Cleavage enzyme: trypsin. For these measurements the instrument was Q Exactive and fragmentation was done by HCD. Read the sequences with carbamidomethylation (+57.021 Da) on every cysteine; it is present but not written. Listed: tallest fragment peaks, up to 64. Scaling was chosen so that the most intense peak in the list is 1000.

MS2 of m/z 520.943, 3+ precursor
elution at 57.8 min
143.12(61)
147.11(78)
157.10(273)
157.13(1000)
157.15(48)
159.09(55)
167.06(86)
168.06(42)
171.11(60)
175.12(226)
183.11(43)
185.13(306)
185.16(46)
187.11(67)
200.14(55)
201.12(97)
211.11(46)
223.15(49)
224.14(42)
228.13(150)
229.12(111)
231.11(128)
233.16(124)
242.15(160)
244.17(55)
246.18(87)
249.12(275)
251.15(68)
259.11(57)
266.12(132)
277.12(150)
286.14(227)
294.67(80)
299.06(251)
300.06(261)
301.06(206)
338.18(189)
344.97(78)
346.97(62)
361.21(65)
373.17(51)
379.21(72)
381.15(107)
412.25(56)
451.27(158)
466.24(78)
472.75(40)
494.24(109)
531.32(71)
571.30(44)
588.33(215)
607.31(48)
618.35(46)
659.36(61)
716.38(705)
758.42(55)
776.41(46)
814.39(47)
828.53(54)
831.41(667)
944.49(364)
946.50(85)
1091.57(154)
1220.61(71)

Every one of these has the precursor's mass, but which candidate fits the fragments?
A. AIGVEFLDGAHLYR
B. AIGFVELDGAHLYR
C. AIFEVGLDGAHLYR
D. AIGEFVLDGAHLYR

A.

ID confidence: 99%
Marked peaks: 143.12 -> int(IG-CO); 157.10 -> int(GV); 157.13 -> a(2); 171.11 -> int(IG); 175.12 -> y(1); 185.13 -> b(2); 201.12 -> int(VE-CO); 211.11 -> int(VE-H2O); 223.15 -> int(HL-CO); 224.14 -> b(3)-H2O; 229.12 -> int(VE); 242.15 -> b(3); 249.12 -> int(EF-CO); 251.15 -> int(HL); 259.11 -> int(EF-H2O); 266.12 -> int(GAH); 277.12 -> int(EF); 286.14 -> int(GVE); 294.67 -> y(4)++; 338.18 -> y(2); 379.21 -> int(GAHL); 381.15 -> int(DGAH); 451.27 -> y(3); 472.75 -> y(8)++; 571.30 -> y(4)-NH3; 588.33 -> y(4); 659.36 -> y(5); 716.38 -> y(6); 814.39 -> y(7)-NH3; 831.41 -> y(7); 944.49 -> y(8); 1091.57 -> y(9); 1220.61 -> y(10)